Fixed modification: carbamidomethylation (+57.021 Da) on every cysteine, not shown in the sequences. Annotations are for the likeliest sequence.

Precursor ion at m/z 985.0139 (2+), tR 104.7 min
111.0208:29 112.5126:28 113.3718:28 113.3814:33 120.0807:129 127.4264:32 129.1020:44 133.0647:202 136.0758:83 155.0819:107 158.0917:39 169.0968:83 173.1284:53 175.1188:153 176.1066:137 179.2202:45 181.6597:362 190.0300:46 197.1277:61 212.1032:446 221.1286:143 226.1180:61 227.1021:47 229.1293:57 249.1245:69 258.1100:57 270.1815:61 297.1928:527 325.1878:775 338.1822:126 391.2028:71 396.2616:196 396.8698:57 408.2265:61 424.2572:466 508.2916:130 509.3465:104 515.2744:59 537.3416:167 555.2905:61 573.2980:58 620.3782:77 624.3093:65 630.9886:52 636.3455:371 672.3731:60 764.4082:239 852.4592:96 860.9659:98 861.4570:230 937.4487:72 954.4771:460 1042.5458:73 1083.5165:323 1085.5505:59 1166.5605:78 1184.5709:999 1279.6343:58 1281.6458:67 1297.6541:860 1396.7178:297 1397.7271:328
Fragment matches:
m/z 175.12: y1 +R
m/z 338.18: y2 +Y
m/z 508.29: y4 +AV
m/z 636.35: y6 +GA
m/z 764.41: y7 +Q
m/z 954.48: y8 +W(+3.99)
m/z 1083.52: y9 +E
m/z 1184.57: y10 +T
m/z 1297.65: y11 +L
m/z 1396.72: y12 +V
m/z 860.97: y16²⁺
m/z 249.12: b2 +FT
m/z 573.30: b6
m/z 672.37: b7 +V
m/z 158.09: y1-NH3
m/z 937.45: y8-NH3
m/z 1166.56: y10-H2O
m/z 1279.63: y11-H2O
m/z 555.29: b6-H2O
m/z 221.13: a2
m/z 155.08: internal-PG
m/z 212.10: internal-PGG
m/z 270.18: internal-GLV
m/z 325.19: internal-PGGL
m/z 424.26: internal-PGGLV
m/z 537.34: internal-PGGLVL
m/z 120.08: imm. F
m/z 136.08: imm. Y
m/z 1397.73: y12 13C
ID: FTPGGLVLTEW(+3.99)QGAAVYR
Match probability: 0.90
Monoisotopic mass: 1968.0105 Da; From protein: Conserved protein (Rv0831c, O53842); Observed mass: 1968.013 Da

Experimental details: Sample organism: Mycobacterium tuberculosis H37Rv. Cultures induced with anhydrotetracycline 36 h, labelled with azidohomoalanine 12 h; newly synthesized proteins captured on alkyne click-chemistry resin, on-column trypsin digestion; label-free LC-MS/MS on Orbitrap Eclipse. enzyme=trypsin. Instrument: Orbitrap Eclipse.